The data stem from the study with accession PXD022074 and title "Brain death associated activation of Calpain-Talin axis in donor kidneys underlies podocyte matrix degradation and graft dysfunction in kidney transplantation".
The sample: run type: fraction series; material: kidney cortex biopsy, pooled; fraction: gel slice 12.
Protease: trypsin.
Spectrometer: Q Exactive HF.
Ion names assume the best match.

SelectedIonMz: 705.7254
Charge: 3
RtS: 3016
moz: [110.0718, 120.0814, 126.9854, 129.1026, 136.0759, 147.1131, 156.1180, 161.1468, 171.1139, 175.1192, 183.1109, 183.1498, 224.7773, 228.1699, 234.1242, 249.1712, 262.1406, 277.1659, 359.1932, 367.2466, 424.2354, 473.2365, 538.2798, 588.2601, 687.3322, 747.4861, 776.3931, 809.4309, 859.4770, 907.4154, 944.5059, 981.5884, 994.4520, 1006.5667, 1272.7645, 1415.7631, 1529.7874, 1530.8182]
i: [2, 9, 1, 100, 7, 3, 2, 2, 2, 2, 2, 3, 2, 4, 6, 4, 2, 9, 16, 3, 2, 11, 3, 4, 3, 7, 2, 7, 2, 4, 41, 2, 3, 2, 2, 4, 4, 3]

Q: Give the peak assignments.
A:
mz,ion
147.11,y1+ +K
262.14,y2+ +D
359.19,y3+ +P
473.24,y4+ +N
588.26,y5+ +D
687.33,y6+ +V
907.42,y8+ +GY
994.45,y9+ +S
944.51,y17++
228.17,b2+ +VK
129.10,y1-H2O+
367.25,internal-PIR
120.08,immonium F
136.08,immonium Y

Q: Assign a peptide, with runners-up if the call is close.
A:
1) VKPIRPIGIFSGYVDNPDK (prob. 0.99)